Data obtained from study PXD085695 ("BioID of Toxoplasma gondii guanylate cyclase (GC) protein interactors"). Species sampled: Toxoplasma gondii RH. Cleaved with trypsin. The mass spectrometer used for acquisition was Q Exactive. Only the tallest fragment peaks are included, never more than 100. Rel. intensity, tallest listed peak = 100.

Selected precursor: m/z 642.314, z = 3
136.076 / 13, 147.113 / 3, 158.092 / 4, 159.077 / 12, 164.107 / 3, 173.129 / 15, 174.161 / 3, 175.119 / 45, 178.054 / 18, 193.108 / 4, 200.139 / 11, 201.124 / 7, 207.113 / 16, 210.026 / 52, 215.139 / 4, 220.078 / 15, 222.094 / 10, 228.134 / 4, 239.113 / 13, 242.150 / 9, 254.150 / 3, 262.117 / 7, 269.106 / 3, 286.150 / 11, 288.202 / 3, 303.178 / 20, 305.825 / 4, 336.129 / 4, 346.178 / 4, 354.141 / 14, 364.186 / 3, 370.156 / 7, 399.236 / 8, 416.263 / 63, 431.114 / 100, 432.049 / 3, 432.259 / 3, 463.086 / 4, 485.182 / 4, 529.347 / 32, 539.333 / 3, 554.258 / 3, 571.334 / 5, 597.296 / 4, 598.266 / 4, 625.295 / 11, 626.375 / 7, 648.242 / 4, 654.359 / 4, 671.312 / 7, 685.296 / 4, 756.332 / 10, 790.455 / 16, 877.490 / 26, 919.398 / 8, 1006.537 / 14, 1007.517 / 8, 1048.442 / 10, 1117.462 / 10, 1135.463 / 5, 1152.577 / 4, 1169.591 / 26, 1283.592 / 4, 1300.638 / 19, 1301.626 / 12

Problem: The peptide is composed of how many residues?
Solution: The peptide has 16 residues.

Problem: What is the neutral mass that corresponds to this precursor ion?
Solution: First m/z − 1.00728, then × 3: 1923.920 Da.

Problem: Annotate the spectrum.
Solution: 136.076: imm(Y), 158.092: y1-17, 159.077: b2, 173.129: SL-28 internal, 175.119: y1, 200.139: NI-28 internal, 201.124: SL internal, 228.134: NI internal, 239.113: TH internal, 242.150: LQ internal, 254.150: b3-18, 262.117: FN internal, 269.106: HM internal, 286.150: y2-17, 303.178: y2, 336.129: DTH-18 internal, 354.141: DTH internal, 370.156: THM internal, 399.236: y3-17, 416.263: y3, 485.182: DTHM internal, 529.347: y4, 597.296: a6, 625.295: b6, 756.332: b7, 790.455: y6, 877.490: y7, 919.398: b8, 1006.537: y8, 1048.442: b9, 1117.462: b10-18, 1152.577: y9-17, 1169.591: y9, 1300.638: y10

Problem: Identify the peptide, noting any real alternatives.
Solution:
#1 ASLDTHMYESFNILQR - very high

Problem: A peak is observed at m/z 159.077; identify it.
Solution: At m/z 159.077: b2, corresponding to the first 2 residues (AS), charge 1+.

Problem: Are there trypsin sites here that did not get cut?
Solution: Missed cleavages: none.

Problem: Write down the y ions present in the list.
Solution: y1, y2, y3, y4, y6, y7, y8, y9 and y10.